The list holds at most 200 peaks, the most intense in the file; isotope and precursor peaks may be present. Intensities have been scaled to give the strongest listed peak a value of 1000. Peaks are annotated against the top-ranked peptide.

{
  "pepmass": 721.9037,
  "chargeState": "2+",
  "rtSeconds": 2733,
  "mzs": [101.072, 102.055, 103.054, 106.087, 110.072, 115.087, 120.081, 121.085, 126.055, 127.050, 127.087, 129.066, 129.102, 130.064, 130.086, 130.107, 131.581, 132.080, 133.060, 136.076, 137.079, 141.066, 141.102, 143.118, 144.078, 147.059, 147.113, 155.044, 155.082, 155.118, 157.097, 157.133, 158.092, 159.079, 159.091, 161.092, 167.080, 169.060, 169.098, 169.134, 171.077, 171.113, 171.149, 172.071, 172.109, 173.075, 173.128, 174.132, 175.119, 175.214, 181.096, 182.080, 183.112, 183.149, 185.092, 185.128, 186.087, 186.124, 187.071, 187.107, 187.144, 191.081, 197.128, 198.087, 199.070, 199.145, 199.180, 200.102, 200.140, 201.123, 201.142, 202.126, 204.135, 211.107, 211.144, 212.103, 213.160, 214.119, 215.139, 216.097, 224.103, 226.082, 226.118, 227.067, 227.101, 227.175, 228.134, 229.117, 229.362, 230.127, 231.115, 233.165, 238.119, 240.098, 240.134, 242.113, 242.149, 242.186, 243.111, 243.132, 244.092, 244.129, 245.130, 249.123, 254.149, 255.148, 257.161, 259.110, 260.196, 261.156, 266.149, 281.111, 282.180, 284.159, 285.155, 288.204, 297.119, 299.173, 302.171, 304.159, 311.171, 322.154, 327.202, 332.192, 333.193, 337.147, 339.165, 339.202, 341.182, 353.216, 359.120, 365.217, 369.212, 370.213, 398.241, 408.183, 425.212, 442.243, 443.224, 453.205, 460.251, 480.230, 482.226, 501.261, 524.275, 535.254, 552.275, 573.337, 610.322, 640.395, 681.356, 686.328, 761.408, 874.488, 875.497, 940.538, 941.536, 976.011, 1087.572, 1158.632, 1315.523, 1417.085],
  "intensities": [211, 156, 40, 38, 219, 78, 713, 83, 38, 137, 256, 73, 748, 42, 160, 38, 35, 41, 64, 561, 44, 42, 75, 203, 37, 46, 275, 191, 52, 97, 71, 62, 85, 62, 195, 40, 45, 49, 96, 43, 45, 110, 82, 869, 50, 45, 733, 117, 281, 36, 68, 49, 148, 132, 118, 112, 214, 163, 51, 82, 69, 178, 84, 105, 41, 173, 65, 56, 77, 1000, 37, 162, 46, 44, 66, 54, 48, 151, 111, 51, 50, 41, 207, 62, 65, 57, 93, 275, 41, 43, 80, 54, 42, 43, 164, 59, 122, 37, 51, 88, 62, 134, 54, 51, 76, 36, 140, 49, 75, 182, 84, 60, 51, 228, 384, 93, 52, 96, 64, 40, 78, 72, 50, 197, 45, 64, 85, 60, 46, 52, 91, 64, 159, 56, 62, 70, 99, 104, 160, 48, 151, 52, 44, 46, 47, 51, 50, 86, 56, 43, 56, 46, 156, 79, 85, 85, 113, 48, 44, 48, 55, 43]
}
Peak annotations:
  147.113 y1
  261.156 y2
  332.192 y3
  460.251 y4
  573.337 y5
  761.408 y7
  172.071 b2
  285.155 b3
  129.102 y1-H2O
  130.086 y1-NH3
  244.129 y2-NH3
  442.243 y4-H2O
  443.224 y4-NH3
  155.044 b2-NH3
  339.165 b4-NH3
  453.205 b5-NH3
  552.275 b6-NH3
  144.078 a2
  257.161 a3
  284.159 internal IST-H2O
  299.173 internal NIA
  302.171 internal IST
  327.202 internal NVI
  398.241 internal IANV
  101.072 imm(Q)
  130.107 y1-H2O isotope
  173.075 b2 isotope
  245.130 y2-NH3 isotope
  333.193 y3 isotope
Putative peptide: GNIANVISTIQANK - 99%
Mods: none
Formula: C61H107N19O21
Calculated monoisotopic mass: 1441.7889 Da
Intensity explained: 27%
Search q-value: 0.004
Observed mass: 1441.793 Da
Order not shown by the fragments: G1-N2, A4-I7, S8-T9

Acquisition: Protease used: trypsin. Fragmented by HCD.